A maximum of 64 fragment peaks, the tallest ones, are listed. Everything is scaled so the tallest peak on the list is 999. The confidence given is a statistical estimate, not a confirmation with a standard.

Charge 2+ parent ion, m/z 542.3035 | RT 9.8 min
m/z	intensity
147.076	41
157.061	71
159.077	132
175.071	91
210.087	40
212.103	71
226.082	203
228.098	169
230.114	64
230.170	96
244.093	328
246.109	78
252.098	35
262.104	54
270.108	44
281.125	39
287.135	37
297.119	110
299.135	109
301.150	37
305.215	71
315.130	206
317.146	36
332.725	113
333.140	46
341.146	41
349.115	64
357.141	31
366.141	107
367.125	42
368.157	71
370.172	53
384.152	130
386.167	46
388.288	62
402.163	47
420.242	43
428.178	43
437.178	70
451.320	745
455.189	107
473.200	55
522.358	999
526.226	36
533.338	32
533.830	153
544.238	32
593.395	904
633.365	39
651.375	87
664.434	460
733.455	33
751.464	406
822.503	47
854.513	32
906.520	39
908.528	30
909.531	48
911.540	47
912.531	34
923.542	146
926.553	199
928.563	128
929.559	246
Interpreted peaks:
451.320	y1
664.434	y4
751.464	y5
822.503	y6
909.531	y7
175.071	b2
262.104	b3
333.140	b4
733.455	y5-H2O
157.061	b2-H2O
244.093	b3-H2O
315.130	b4-H2O
402.163	b5-H2O
147.076	a2
228.098	int SSA-H2O
246.109	int SSA
301.150	int SVGG
305.215	whole tag
Plausible peptides:
#1 SSSASVGGK(+304.21) (prob. 0.70)
#2 none of these (prob. 0.30)

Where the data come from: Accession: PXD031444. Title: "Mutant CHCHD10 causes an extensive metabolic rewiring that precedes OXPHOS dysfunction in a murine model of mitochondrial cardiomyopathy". In terms of species, the sample is from Mus musculus. Digestion: trypsin. The peptide ions were fragmented by HCD; the mass spectrometer was Orbitrap Fusion Lumos.